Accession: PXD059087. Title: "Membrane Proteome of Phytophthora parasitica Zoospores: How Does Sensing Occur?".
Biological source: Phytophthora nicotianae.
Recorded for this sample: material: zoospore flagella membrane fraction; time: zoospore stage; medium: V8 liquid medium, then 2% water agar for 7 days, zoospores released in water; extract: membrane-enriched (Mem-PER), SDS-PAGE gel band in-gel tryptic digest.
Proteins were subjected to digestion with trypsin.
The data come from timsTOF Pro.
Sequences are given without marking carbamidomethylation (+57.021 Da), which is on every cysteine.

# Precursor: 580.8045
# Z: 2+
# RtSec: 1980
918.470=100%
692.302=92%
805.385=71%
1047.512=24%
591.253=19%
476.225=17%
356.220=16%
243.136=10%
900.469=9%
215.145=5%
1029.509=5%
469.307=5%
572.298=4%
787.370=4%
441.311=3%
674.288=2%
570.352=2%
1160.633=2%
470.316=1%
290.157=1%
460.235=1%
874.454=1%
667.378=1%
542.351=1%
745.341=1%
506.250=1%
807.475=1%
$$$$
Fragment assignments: 476.225 [y3 +WDR], 591.253 [y4 +D], 692.302 [y5 +T], 805.385 [y6 +L], 918.470 [y7 +L], 1047.512 [y8 +E], 243.136 [b2 +LE], 356.220 [b3 +L], 469.307 [b4 +L], 570.352 [b5 +T], 674.288 [y5-H2O], 787.370 [y6-H2O], 1029.509 [y8-H2O], 441.311 [a4]
Call: LELLTDWDR - high
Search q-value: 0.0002
From protein: Uncharacterized protein (AM587_10017157, W2N7R5)
Residues the ladder does not order: W7-R9